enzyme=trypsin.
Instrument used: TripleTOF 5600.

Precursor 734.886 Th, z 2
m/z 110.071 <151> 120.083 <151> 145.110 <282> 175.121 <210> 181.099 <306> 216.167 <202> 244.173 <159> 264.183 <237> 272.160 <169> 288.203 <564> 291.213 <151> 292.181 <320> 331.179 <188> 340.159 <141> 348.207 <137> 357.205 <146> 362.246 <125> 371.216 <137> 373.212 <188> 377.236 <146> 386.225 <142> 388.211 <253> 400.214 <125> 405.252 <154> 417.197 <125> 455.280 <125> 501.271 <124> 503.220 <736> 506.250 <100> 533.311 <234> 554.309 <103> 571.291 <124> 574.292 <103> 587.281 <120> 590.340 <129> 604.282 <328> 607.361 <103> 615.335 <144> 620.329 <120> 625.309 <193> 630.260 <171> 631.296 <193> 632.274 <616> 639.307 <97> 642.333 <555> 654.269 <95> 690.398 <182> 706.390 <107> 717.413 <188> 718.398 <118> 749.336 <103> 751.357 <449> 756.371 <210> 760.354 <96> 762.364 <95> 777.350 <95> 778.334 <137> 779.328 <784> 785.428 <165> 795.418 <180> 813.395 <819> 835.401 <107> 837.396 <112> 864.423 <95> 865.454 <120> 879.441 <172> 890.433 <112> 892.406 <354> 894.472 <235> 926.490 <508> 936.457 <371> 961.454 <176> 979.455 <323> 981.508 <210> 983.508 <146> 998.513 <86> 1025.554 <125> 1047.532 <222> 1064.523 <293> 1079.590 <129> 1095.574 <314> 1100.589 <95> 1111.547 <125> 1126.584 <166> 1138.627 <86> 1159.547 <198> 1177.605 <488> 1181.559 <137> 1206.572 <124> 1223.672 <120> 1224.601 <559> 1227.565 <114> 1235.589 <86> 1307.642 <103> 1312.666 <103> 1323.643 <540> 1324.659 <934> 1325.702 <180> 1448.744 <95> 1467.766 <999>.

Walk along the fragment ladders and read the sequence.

The precursor ion (m/z 734.886, charge 2+) has a neutral mass of 1467.757 Da.

y ladder, read from the C-terminal end, beginning with water plus a proton (19.018):
y1 175.121: +156.103 = R
y2 288.203: +113.082 = L/I
y? 879.441: +591.238 = an open gap
y? 936.457: +57.016 = G
y? 1064.523: +128.066 = Q
y? 1177.605: +113.082 = L/I
Gap from the last y ion to MH+: 291.16 = F with the terminal +144.10

b series from the N-terminal end, starting value H+ (1.007):
b1 292.181: +291.174 = F with the terminal +144.10
b3 533.311: +241.130 = a gap that fits L/I + Q (order open)
b4 590.340: +57.029 = G
b5 718.398: +128.058 = Q
b6 865.454: +147.056 = F
b? 1181.559: +316.105 = an open gap
What is left from the last b ion to MH+ less water: 269.20 = a gap that fits L/I + R (order open)

Putting the steps together: [+144.1021]-FLQGQF[316.105 Da]LR. This is not a full sequence. Leu and Ile weigh the same, so both are written L.

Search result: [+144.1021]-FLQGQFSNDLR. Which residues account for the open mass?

316.105 = SND (calculated 316.102)
Whole peptide: calculated 1467.759 Da, measured 1467.757.

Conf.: 99%
Matched peaks:
175.121,y1
288.203,y2
879.441,y7
936.457,y8
1064.523,y9
1177.605,y10
292.181,b1
533.311,b3
590.340,b4
718.398,b5
865.454,b6
1181.559,b9
587.281,y5-NH3
264.183,a1
120.083,imm F
145.110,intact tag
Likely interfering peptide: [+144.1021]-GEGDEFISPTVIGNPQQNR, 3+, precursor 734.70. Ions: b4 503.220, y5 642.333, y6 756.371, y7 813.395, b8 979.455, y9 1025.554